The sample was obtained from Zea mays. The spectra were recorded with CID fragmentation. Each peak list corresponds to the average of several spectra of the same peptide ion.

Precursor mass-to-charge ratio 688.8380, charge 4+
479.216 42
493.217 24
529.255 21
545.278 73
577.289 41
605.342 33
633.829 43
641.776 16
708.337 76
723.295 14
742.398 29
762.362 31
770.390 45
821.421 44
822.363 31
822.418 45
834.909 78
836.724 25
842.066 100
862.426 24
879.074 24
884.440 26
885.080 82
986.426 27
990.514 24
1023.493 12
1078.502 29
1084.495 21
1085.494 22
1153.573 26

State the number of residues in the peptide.
22 residues long.

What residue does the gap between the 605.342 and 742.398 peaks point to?
The spacing of 137.056 matches histidine (H), whose residue mass is 137.059.

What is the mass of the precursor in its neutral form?
2751.323 Da. Working: subtract the proton mass 1.00728 from the m/z, then multiply by 4.

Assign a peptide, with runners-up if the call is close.
VEDINHNYVEC[Carbamidomethyl]LLYTFHHLAHK
Confidence: 99%

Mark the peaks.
{"493.217": "b8(2+)", "577.289": "y9(2+)", "605.342": "y5", "633.829": "y10(2+)", "742.398": "y6", "770.390": "y12(2+)", "822.363": "b7", "834.909": "y13(2+)", "842.066": "y20(3+)", "884.440": "y14(2+)", "885.080": "y21(3+)", "990.514": "y8", "1084.495": "b9", "1085.494": "b9+i", "1153.573": "y9"}